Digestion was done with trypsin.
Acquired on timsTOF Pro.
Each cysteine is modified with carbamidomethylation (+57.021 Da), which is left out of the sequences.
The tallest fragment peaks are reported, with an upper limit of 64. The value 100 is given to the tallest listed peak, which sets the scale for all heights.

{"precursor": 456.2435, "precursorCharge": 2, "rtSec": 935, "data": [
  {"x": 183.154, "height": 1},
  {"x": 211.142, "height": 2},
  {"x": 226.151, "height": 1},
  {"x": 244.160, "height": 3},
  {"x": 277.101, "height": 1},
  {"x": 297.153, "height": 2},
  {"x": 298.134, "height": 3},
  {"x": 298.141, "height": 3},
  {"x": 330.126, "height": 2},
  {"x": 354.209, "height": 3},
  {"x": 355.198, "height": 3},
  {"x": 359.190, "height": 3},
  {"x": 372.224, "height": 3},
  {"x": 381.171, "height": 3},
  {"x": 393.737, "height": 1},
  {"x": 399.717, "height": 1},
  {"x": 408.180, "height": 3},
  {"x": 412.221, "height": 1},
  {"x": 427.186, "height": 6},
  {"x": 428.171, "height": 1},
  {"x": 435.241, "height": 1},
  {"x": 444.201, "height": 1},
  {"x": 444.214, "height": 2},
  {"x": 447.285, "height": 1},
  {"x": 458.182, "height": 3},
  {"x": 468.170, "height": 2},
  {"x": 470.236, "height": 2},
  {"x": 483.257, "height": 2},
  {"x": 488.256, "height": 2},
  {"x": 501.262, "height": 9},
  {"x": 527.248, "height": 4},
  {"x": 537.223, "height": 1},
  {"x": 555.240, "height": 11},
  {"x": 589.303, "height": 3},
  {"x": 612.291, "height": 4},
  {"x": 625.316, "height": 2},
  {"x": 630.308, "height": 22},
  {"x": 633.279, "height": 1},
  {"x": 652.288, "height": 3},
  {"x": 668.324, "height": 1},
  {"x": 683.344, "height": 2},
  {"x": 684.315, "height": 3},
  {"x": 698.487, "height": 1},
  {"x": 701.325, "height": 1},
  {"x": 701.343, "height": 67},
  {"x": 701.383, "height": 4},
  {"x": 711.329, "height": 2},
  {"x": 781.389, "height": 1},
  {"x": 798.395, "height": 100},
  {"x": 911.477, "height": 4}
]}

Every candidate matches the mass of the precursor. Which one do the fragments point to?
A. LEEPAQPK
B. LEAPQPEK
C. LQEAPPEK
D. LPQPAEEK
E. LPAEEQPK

E: LPAEEQPK. Series b and y, matched ions: 3 for A, 2 for B, 1 for C, 3 for D and 7 for E.

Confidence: secure, 99%
Identified fragments: [(372.22, "y3"), (501.26, "y4"), (630.31, "y5"), (701.34, "y6"), (798.40, "y7"), (211.14, "b2"), (668.32, "b6"), (354.21, "y3-H2O"), (355.20, "y3-NH3"), (483.26, "y4-H2O"), (612.29, "y5-H2O"), (683.34, "y6-H2O"), (684.32, "y6-NH3"), (911.48, "parent"), (330.13, "internal AEE"), (555.24, "internal PAEEQ"), (652.29, "internal PAEEQP")]